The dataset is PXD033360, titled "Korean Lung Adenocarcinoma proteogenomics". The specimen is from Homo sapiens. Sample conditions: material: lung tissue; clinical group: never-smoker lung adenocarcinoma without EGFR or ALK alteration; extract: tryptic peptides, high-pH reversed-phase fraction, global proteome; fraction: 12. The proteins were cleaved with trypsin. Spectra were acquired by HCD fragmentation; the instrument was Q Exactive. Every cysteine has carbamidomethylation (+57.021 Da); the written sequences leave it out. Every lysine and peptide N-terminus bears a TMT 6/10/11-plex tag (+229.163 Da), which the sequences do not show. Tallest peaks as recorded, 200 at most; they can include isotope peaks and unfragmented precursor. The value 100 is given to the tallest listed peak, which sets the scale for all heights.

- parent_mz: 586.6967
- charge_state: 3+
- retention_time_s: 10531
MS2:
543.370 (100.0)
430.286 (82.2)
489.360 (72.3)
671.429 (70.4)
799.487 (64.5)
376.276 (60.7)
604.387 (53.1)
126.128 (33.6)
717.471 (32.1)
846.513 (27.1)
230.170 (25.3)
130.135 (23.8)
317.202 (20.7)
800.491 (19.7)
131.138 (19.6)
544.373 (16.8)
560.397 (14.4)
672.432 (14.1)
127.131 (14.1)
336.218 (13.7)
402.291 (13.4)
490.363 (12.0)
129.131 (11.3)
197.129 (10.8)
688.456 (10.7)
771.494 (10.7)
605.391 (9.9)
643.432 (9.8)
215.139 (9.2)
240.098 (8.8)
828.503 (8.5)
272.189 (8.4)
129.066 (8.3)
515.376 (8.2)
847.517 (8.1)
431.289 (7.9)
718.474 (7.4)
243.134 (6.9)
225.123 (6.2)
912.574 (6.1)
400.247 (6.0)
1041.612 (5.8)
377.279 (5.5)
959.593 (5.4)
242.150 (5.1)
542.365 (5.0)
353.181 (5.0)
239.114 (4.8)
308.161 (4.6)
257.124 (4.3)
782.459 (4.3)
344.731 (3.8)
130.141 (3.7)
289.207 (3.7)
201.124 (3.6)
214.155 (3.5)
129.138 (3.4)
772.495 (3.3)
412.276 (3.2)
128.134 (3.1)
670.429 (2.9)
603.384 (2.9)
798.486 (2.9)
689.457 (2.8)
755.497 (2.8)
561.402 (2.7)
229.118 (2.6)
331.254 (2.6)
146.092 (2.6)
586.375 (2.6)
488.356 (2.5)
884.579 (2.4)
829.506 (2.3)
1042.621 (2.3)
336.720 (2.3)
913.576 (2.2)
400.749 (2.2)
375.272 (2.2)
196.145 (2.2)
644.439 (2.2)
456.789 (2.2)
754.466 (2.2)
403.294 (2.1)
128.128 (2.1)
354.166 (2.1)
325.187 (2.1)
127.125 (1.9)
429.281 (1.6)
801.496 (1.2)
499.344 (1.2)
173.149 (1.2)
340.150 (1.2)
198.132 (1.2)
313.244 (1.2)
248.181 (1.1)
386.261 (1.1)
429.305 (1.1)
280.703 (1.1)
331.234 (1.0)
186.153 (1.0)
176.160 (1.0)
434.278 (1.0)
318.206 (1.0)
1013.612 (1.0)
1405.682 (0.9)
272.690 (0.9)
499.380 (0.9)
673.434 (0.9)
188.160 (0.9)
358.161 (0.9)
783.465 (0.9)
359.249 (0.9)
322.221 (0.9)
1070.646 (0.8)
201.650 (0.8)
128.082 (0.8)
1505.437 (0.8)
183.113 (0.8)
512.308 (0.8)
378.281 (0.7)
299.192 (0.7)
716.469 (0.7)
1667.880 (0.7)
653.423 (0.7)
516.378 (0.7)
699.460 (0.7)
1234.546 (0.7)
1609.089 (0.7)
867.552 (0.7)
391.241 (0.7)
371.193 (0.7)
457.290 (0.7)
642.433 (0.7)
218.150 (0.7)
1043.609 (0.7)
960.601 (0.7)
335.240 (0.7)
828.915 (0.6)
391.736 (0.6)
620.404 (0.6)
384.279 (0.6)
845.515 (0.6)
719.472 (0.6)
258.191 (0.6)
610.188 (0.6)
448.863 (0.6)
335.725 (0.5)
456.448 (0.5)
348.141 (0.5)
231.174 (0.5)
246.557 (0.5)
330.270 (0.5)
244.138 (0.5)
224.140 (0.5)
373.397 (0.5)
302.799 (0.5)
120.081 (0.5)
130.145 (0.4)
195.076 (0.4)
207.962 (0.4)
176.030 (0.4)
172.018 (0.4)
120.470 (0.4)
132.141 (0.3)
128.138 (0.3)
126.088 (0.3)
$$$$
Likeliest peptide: SILQQIELDLK (0.99)
PTMs: only the fixed ones
Calculated mass: 1757.0704 Da
Mass error: -1.2 ppm
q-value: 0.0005
From protein: Eukaryotic initiation factor 4A-I (EIF4A1, P60842)
Protein positions: 89-99
Species: Homo sapiens
Measured neutral mass: 1757.068 Da
Specificity: one end was not made by the enzyme
Order not fixed by the main ion series: none
Explained peaks: y1 at 376.276, y2 at 489.360, y3 at 604.387, y4 at 717.471, y5 at 846.513, y6 at 959.593, b1 at 317.202, b2 at 430.286, b3 at 543.370, b4 at 671.429, b5 at 799.487, b6 at 912.574, b7 at 1041.612, y1-NH3 at 359.249, y3-H2O at 586.375, y4-H2O at 699.460, y5-H2O at 828.503, b2-H2O at 412.276, b4-H2O at 653.423, b5-NH3 at 782.459, a1 at 289.207, a2 at 402.291, a3 at 515.376, a4 at 643.432, a5 at 771.494, a6 at 884.579, a7 at 1013.612, int. LD-CO at 201.124, int. LQ-CO at 214.155, int. IE-CO at 215.139, int. IE-H2O at 225.123, int. LD at 229.118, int. LQ at 242.150, int. IE at 243.134, int. QQ at 257.124, int. ELD-H2O at 340.150, int. QIE-H2O at 353.181, int. ELD at 358.161, int. QIE at 371.193, cleaved tag at 230.170, reporter at 126.128, reporter at 127.125, reporter at 127.131, reporter at 128.128, reporter at 128.134, reporter at 128.138, reporter at 129.131, reporter at 129.138, reporter at 130.135, reporter at 130.141, reporter at 130.145, reporter at 131.138, reporter 13C at 132.141, cleaved tag 13C at 231.174, int. IE 13C at 244.138, b1 13C at 318.206, y1 13C at 377.279, y1 13C2 at 378.281, a2 13C at 403.294, b2 13C at 431.289, y2 13C at 490.363, a3 13C at 516.378, b3 13C at 544.373, y3 13C at 605.391, a4 13C at 644.439, b4 13C at 672.432, b4 13C2 at 673.434, y4 13C at 718.474, y4 13C2 at 719.472, a5 13C at 772.495, b5-NH3 13C at 783.465, b5 13C at 800.491, b5 13C2 at 801.496, y5-H2O 13C at 829.506, y5 13C at 847.517, b6 13C at 913.576, y6 13C at 960.601, b7 13C at 1042.621